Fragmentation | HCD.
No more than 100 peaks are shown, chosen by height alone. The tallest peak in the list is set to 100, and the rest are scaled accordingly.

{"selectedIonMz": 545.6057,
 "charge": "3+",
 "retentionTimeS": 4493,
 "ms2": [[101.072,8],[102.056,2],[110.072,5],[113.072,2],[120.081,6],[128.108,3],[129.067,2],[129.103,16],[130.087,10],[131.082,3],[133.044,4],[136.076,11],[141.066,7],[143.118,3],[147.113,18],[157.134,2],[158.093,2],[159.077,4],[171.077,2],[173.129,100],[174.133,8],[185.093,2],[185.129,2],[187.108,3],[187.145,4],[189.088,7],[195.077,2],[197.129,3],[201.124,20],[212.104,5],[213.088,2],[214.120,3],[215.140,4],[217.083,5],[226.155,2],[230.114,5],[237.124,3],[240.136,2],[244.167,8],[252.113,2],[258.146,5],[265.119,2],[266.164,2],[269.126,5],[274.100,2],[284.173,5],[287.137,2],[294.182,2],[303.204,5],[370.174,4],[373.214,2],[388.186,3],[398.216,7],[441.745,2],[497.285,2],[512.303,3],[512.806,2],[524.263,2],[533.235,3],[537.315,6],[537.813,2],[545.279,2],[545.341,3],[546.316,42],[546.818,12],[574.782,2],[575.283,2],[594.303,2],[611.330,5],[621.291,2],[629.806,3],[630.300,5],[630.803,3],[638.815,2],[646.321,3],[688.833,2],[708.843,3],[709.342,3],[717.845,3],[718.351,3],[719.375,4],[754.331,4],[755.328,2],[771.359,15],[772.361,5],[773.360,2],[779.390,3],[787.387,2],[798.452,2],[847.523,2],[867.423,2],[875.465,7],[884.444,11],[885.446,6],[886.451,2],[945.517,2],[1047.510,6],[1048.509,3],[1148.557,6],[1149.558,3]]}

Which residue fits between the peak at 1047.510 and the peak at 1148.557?
Between the peaks lies a gap of 101.047, matching threonine (T), for which the residue mass is 101.048.

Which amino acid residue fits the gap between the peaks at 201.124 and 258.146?
The match is glycine (G): gap 57.022, residue mass 57.021.

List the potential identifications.
SLGTQTYIC(cam)NVNHK
Assignment confidence: 99%
Close rivals: n/a

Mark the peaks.
101.07 -> imm Q, 110.07 -> imm H, 129.10 -> y1-H2O, 130.09 -> y1-NH3, 131.08 -> internal GT-CO, 133.04 -> imm C(cam), 136.08 -> imm Y, 141.07 -> internal GT-H2O, 147.11 -> y1, 159.08 -> internal GT, 173.13 -> a2, 174.13 -> a2+i, 201.12 -> b2, 212.10 -> internal TQ-H2O, 214.12 -> internal NV, 230.11 -> internal TQ, 237.12 -> internal TY-CO, 240.14 -> b3-H2O, 252.11 -> internal NH, 258.15 -> b3, 265.12 -> internal TY, 266.16 -> y2-H2O, 269.13 -> internal GTQ-H2O, 284.17 -> y2, 287.14 -> internal GTQ, 388.19 -> internal GTQT, 398.22 -> y3, 497.29 -> y4, 524.26 -> y8²⁺, 574.78 -> y9²⁺, 575.28 -> y9²⁺+i, 594.30 -> y5-NH3, 611.33 -> y5, 629.81 -> y10-H2O²⁺, 630.30 -> y10-NH3²⁺, 630.80 -> y10-NH3²⁺+i, 638.82 -> y10²⁺, 708.84 -> y12-H2O²⁺, 709.34 -> y12-H2O²⁺+i, 717.85 -> y12²⁺, 718.35 -> y12²⁺+i, 754.33 -> y6-NH3, 755.33 -> y6-NH3+i, 771.36 -> y6, 772.36 -> y6+i, 773.36 -> y6+2i, 867.42 -> y7-NH3, 884.44 -> y7, 885.45 -> y7+i, 886.45 -> y7+2i, 1047.51 -> y8, 1048.51 -> y8+i, 1148.56 -> y9, 1149.56 -> y9+i